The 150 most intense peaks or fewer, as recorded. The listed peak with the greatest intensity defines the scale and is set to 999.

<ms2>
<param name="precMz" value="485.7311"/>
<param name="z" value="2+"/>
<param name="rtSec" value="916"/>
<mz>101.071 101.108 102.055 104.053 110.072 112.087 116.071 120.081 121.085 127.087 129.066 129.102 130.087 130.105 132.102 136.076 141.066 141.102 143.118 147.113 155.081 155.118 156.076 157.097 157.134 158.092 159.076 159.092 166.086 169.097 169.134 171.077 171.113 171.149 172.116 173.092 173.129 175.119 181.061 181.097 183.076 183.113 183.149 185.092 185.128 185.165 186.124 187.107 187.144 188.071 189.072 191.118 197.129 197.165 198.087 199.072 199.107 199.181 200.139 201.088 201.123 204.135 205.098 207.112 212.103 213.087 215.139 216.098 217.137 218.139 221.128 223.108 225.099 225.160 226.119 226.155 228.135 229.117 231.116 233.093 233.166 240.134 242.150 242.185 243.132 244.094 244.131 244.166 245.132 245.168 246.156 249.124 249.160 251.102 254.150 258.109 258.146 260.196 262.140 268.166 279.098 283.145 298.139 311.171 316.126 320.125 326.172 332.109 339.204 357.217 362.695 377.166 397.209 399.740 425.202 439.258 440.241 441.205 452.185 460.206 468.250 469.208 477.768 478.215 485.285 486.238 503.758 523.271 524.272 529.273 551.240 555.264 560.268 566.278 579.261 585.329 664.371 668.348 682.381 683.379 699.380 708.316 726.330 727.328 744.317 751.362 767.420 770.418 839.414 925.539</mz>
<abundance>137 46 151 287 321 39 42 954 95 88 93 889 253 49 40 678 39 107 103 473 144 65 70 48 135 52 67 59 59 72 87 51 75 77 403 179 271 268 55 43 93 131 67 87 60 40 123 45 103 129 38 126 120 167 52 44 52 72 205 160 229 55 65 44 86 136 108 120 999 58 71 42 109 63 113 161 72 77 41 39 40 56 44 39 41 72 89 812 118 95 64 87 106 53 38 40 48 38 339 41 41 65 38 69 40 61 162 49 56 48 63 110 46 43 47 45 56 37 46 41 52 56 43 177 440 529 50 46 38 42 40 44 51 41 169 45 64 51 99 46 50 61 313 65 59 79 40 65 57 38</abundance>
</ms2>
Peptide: MIFTTDDK
Confidence: very strong
Mass error: -0.1 ppm
Cleavages seen: 7 of 7
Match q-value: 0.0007
Protein's organism: Saccharomyces cerevisiae
Measured neutral mass: 969.448 Da
Order taken from the database: none
Fragment annotation: y1+ = 147.113; y2+ = 262.140; y3+ = 377.166; y4+ = 478.215; y5+ = 579.261; y6+ = 726.330; y7+ = 839.414; b2+ = 245.132; y1-H2O+ = 129.102; y1-NH3+ = 130.087; y2-H2O+ = 244.131; y4-H2O+ = 460.206; y6-H2O+ = 708.316; a2+ = 217.137; int(TDD) = 332.109; imm. K = 101.108; imm. M = 104.053; imm. F = 120.081; imm. F isotope = 121.085; y1-H2O+ isotope = 130.105; a2+ isotope = 218.139; y6+ isotope = 727.328

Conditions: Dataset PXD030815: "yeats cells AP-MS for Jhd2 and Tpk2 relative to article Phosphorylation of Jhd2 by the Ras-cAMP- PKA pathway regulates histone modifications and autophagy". Sample source (organism): Saccharomyces cerevisiae. Conditions of this sample: material: affinity-purified protein complexes from cell lysate; medium: YPD rich medium; time: grown to OD600 1.0; extract: anti-FLAG or IgG bead affinity purification, on-bead trypsin digest. Digestion protease: trypsin. Spectra were acquired by HCD fragmentation; the instrument was Q Exactive HF.